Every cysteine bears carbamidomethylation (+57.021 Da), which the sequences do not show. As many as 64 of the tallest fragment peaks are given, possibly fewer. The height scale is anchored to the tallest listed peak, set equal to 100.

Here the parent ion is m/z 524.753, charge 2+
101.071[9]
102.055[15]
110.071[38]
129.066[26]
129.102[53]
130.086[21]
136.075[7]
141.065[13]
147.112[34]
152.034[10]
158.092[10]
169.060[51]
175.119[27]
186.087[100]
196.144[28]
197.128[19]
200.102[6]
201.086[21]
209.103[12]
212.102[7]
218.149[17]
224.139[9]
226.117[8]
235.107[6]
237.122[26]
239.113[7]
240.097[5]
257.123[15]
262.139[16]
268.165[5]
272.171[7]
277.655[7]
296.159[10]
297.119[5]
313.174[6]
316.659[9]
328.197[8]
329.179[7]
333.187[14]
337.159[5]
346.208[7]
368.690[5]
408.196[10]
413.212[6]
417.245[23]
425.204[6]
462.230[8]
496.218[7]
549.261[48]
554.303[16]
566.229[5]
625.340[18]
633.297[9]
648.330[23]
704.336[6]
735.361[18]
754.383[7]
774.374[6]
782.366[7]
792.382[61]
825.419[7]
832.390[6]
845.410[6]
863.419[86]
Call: GQAGSVSESAR (prob. 0.99)
Mods: none; Theoretical neutral mass: 1047.4945 Da; Protein: Frizzled-6 (FZD6, O60353); Residues: 637-647; Neutral mass: 1047.491 Da
Assigned peaks: 186.087 -> b2, 863.419 -> y9, 792.382 -> y8, 169.060 -> b2-NH3, 549.261 -> y5, 175.119 -> y1, 129.066 -> int AG, 648.330 -> y6, 735.361 -> y7, 102.055 -> Imm-E, 257.123 -> b3, 333.187 -> y3, 158.092 -> a2, 101.071 -> Imm-Q, 462.230 -> y4, 239.113 -> b3-H2O, 845.410 -> y9-H2O, 200.102 -> int QA, 774.374 -> y8-H2O, 240.097 -> b3-NH3, 297.119 -> b4-NH3

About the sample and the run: Sample species: Homo sapiens. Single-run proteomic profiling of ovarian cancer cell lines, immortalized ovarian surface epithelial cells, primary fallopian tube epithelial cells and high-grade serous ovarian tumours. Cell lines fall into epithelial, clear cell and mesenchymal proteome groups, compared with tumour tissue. The sample: material: cell line; strain: PEO4. enzyme=trypsin. The data were collected using HCD fragmentation.